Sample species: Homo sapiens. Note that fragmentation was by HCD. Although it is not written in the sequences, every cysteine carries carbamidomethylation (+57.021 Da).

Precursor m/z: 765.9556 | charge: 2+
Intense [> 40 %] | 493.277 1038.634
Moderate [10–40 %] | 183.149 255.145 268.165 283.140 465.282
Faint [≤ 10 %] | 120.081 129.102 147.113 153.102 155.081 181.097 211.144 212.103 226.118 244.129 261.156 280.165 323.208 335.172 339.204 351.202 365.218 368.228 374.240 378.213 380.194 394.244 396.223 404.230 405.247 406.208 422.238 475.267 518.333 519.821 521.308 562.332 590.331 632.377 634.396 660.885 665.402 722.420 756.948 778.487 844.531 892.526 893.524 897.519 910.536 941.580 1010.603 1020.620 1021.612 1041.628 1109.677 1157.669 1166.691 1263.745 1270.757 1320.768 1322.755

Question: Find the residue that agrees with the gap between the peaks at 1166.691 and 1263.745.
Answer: The difference is 97.054, which corresponds to proline (P), residue mass 97.053.

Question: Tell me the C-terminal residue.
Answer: Lysine (K).

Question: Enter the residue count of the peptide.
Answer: Residue count: 15.

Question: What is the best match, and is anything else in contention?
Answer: PLGPGAPPPLLFLNK
Confidence in the match: very strong, 99%
Runners-up: nothing close

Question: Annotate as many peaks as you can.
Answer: 1038.634 = y9, 493.277 = b6, 465.282 = a6, 283.140 = int. GPGA, 268.165 = b3, 183.149 = a2, 941.580 = y8, 475.267 = b6-18, 1263.745 = y12, 261.156 = y2, 211.144 = b2, 519.821 = y9(2+), 226.118 = int. PGA, 1320.768 = y13, 521.308 = y4, 1021.612 = y9-17, 374.240 = y3, 590.331 = b7, 422.238 = b5, 1010.603 = b11, 155.081 = int. GP, 844.531 = y7, 632.377 = y12(2+), 1109.677 = y10, 518.333 = int. PPPLL, 212.103 = int. GPG, 129.102 = y1-18, 660.885 = y13(2+), 665.402 = int. PPPLLF, 634.396 = y5, 1166.691 = y11, 1270.757 = b13, 897.519 = b10, 405.247 = int. PPPL, 120.081 = Imm-F, 1157.669 = b12, 562.332 = a7, 404.230 = b5-18, 244.129 = y2-17, 394.244 = a5, 147.113 = y1, 365.218 = b4, 756.948 = prec-18(2+)

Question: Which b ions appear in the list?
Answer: b2, b3, b4, b5, b6, b7, b10, b11, b12 and b13.

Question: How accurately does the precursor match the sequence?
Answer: Calculated m/z 765.9558 implies an error of -0.2 ppm.

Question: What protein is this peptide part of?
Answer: Reticulon-1 (RTN1, Q16799), residues 572 to 586.

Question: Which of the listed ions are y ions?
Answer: y1, y2, y3, y4, y5, y7, y8, y9, y10, y11, y12 and y13.